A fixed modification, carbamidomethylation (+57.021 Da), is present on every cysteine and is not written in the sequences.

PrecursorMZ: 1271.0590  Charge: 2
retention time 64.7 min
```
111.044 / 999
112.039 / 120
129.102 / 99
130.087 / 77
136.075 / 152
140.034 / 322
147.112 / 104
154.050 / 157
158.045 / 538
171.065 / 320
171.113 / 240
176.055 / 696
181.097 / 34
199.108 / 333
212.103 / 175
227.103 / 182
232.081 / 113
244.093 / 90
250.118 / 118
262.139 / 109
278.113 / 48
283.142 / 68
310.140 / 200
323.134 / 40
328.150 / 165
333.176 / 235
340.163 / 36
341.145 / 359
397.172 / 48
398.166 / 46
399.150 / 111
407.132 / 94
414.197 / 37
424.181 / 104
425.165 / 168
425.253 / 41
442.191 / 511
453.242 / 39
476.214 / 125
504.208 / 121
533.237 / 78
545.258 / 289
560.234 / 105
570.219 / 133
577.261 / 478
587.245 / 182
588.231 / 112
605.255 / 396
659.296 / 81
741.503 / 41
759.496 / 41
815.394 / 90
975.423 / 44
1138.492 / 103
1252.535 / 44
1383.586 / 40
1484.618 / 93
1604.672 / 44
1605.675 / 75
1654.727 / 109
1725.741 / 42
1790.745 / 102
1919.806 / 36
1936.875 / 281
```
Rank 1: TPENYPNAGLTMNYCRNPDADK, 99%
Monoisotopic mass: 2540.1060 Da; Matched intensity: 60%; Cleavages seen: 17 of 21; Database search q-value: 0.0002; Protein: Plasminogen (PLG, P00747); Taxon: Homo sapiens; Neutral mass: 2540.103 Da
Peak labels: 129.102 y1-H2O | 130.087 y1-NH3 | 136.075 Y immonium | 147.112 y1 | 171.113 a2 | 181.097 b2-H2O | 199.108 b2 | 212.103 int(PN) | 227.103 int(PE) | 244.093 int(EN) | 250.118 int(NY-CO) | 262.139 y2 | 278.113 int(NY) | 283.142 int(PNA) | 310.140 b3-H2O | 323.134 int(PEN-H2O) | 328.150 b3 | 333.176 y3 | 340.163 int(PNAG) | 341.145 int(PEN) | 398.166 int(NPDA) | 399.150 int(PDAD) | 414.197 a4 | 424.181 b4-H2O | 425.165 b4-NH3 | 442.191 b4 | 453.242 int(PNAGL) | 504.208 int(PENY) | 545.258 y5 | 577.261 a5 | 587.245 b5-H2O | 588.231 b5-NH3 | 605.255 b5 | 659.296 y6 | 815.394 y7 | 975.423 y8 | 1138.492 y9 | 1252.535 y10 | 1383.586 y11 | 1484.618 y12 | 1654.727 y14 | 1725.741 y15 | 1936.875 y17

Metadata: Species in the dataset: Homo sapiens and Mus musculus. Proteolysis was carried out with trypsin. Fragmentation by HCD.